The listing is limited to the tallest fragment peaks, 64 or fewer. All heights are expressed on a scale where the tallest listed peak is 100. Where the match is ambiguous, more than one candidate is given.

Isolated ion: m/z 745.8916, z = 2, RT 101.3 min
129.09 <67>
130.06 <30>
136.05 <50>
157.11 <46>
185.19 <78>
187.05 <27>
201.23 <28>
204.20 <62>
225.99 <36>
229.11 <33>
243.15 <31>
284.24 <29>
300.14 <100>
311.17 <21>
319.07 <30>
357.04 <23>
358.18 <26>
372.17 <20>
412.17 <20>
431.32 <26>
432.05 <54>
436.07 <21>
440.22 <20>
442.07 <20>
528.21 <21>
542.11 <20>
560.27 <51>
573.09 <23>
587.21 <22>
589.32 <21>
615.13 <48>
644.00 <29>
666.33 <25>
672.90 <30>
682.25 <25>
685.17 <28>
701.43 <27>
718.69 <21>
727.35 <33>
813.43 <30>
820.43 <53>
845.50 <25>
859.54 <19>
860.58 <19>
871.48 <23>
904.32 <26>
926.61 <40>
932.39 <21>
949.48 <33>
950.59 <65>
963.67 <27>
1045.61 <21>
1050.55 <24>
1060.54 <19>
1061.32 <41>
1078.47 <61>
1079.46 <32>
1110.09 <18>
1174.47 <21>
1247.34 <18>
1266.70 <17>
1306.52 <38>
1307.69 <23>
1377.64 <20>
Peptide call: IADLEEFIENIGK
Confidence in the match: secure
Other contenders: nothing close
Mods: none; Chemical formula: C67H107N15O23; Explained intensity: 39%; From protein: Centromere-associated protein E (cenpe.L, A0A1L8HV01); Species: Xenopus laevis; Order not fixed by the main ion series: F7-I8, G12-K13
Fragment matches: 204.20 is y2 +GK, 431.32 is y4 +NI, 560.27 is y5 +E, 820.43 is y7 +FI, 949.48 is y8 +E, 1078.47 is y9 +E, 1306.52 is y11 +DL, 1377.64 is y12 +A, 185.19 is b2 +IA, 300.14 is b3 +D, 542.11 is b5 +LE, 1060.54 is b9, 1174.47 is b10 +N, 129.09 is y1-H2O, 187.05 is y2-NH3, 932.39 is y8-NH3, 157.11 is a2, 1079.46 is y9+i, 1307.69 is y11+i

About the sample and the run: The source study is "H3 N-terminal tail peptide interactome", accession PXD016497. The sample originates from Xenopus laevis. Sample conditions: material: egg extract; extract: biotinylated H3.3 N-terminal tail peptide pull-down, streptavidin beads. Proteins were cut into peptides with trypsin. Acquired on Orbitrap Fusion with HCD. Fragment masses are of low resolution, good to about 0.5 m/z.